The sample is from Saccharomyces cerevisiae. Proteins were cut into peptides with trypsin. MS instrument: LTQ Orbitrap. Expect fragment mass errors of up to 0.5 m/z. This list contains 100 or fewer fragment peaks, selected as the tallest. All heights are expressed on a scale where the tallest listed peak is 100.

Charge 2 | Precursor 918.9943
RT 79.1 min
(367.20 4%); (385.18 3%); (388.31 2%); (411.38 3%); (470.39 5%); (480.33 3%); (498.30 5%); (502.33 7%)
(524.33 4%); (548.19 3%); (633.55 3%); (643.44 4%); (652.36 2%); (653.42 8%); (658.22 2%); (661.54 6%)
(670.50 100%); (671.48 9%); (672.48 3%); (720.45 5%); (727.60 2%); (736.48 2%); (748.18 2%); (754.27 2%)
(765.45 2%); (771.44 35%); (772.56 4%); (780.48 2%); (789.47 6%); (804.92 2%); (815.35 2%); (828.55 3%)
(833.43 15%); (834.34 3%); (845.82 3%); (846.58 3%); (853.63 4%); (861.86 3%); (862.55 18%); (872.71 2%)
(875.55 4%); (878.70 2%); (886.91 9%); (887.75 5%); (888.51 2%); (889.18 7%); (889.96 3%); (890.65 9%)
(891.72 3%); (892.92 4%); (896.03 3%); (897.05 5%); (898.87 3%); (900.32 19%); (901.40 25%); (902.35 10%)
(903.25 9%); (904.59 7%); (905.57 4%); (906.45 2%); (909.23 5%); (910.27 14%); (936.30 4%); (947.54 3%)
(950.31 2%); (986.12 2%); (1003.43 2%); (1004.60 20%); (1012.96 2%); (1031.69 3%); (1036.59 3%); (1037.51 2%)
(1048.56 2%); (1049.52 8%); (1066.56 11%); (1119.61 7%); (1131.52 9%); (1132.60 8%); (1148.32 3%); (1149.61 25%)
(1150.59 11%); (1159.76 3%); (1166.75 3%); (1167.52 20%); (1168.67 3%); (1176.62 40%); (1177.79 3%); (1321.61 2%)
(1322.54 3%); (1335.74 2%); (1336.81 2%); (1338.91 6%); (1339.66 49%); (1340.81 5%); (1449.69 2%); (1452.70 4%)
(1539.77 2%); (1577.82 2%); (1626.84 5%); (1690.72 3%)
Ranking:
* IPSSIYGDNLTPANQIK[Label:13C(6)], tentative
* IPSSIYGDNTLPANQIK[Label:13C(6)], tentative
The peaks leave doubt about the order of one residue pair.
Precursor neutral mass: 1835.974 Da
Peak assignments, assuming the first: b4-H2O at 367.20 | b4 at 385.18 | a5 at 470.39 | b5-H2O at 480.33 | b5 at 498.30 | b6-H2O at 643.44 | y12^2+ at 670.50 | b8-H2O at 815.35 | b8 at 833.43 | b8 13C at 834.34 | y16^2+ at 862.55 | y8 at 890.65 | y8 13C at 891.72 | prec-H2O^2+ at 910.27 | b9 at 947.54 | y9 at 1004.60 | y10 at 1119.61 | y11 at 1176.62 | y11 13C at 1177.79 | y12-H2O at 1321.61 | y12 at 1339.66 | y12 13C at 1340.81 | y13 at 1452.70 | y14 at 1539.77 | y15 at 1626.84